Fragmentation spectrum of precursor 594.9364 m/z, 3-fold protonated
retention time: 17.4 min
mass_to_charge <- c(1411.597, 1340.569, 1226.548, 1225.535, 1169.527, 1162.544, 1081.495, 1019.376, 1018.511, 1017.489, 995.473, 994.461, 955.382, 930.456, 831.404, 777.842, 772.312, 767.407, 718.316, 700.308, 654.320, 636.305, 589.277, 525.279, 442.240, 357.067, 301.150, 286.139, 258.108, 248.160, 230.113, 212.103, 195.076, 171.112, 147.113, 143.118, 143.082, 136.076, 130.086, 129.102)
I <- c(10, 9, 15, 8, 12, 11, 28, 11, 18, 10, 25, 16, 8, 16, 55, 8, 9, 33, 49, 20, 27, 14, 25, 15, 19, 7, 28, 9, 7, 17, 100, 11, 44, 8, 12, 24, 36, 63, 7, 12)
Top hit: TQAAADGSSYLEM[Oxidation]GHTK
Reliability: 0.99
Alternatives: none found
PTMs: oxidation on M13
Calculated monoisotopic mass: 1781.7890 Da
Precursor mass error: -0.9 ppm
Share of listed intensity explained: 71%
Source protein: Exoribonuclease phosphorolytic domain-containing protein (SMACR_01493, A0A8S8ZF32)
Species: Sordaria macrospora
Residues whose order the peaks leave open: T1-Q2, D6-S8, G14-H15
Peak labels:
m/z 129.102: y1-H2O
m/z 130.086: y1-NH3
m/z 136.076: immonium Y
m/z 143.082: int. AA
m/z 147.113: y1
m/z 212.103: b2-H2O
m/z 230.113: b2
m/z 248.160: y2
m/z 258.108: int. AAD
m/z 286.139: y5-H2O^2+
m/z 301.150: b3
m/z 442.240: y4
m/z 525.279: y5-CH4SO
m/z 589.277: y5
m/z 654.320: y6-CH4SO
m/z 700.308: y6-H2O
m/z 718.316: y6
m/z 767.407: y7-CH4SO
m/z 772.312: b9-NH3
m/z 831.404: y7
m/z 994.461: y8
m/z 1081.495: y9
m/z 1340.569: y12

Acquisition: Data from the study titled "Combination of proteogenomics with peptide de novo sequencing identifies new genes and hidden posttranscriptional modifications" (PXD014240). The sample was taken from Sordaria macrospora. Conditions of this sample: strain: R19027 (wild type); genotype: wild type; genome: PRJNA391581; material: mycelium; time: 7 days; medium: BMM liquid medium; method: trypsin digestion, pH 8. The digest was prepared with trypsin.